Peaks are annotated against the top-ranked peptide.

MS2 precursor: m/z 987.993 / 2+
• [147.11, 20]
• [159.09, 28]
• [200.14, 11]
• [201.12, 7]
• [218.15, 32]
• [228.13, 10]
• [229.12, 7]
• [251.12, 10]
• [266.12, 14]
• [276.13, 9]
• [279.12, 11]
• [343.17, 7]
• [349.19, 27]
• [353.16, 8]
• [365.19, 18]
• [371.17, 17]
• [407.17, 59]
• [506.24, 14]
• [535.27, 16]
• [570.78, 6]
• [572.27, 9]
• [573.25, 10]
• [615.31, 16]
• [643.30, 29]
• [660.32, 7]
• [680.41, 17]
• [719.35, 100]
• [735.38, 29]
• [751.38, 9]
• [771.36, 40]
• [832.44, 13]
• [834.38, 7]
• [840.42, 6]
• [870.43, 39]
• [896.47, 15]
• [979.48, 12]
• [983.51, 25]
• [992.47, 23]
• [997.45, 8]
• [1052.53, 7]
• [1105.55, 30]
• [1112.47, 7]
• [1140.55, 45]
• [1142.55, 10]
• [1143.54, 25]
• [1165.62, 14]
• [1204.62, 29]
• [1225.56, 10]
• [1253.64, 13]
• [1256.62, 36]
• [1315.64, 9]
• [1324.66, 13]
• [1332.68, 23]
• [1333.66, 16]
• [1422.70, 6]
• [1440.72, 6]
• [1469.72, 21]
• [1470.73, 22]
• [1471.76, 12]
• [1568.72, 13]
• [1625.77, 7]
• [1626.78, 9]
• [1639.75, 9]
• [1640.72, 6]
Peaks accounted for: y6 = 719.35, b3 = 407.17, b6 = 771.36, b7 = 870.43, b10 = 1256.62, y2 = 218.15, y9 = 1105.55, y10 = 1204.62, b5 = 643.30, y12 2+ = 735.38, W immonium = 159.09, y3 = 349.19, b9 = 1143.54, b8 = 983.51, y8 = 992.47, y11 = 1332.68, y12 iso1 = 1470.73, y12 = 1469.72, y1 = 147.11, internal QVH = 365.19, internal PSW = 371.17, a5 = 615.31, y4 = 535.27, y11 iso1 = 1333.66, b4 = 506.24, internal HQ = 266.12, y7 = 832.44, precursor-NH3 2+ = 979.48, b2 = 279.12, y2-H2O = 200.14, a2 = 251.12, internal QV = 228.13, internal PSWMA = 573.25, b9 2+ = 572.27, y11-NH3 = 1315.64, internal FQ = 276.13, b13 = 1626.78, internal PSW-H2O = 353.16, y2-NH3 = 201.12, b12-H2O = 1422.70, b12 = 1440.72, y14-NH3 2+ = 840.42
Best hit: MFQVHQVLC(cam)IPSWMAK, near certain
Calculated mass: 1973.9678 Da
Protein: Ubiquitin-associated domain-containing protein 2 (UBAC2, Q8NBM4)
Organism: Homo sapiens
Order not shown by the fragments: M1-F2, P11-S12

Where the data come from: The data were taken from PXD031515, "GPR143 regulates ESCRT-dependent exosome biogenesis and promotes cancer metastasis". Taxon: Homo sapiens. Instrument used: Q Exactive.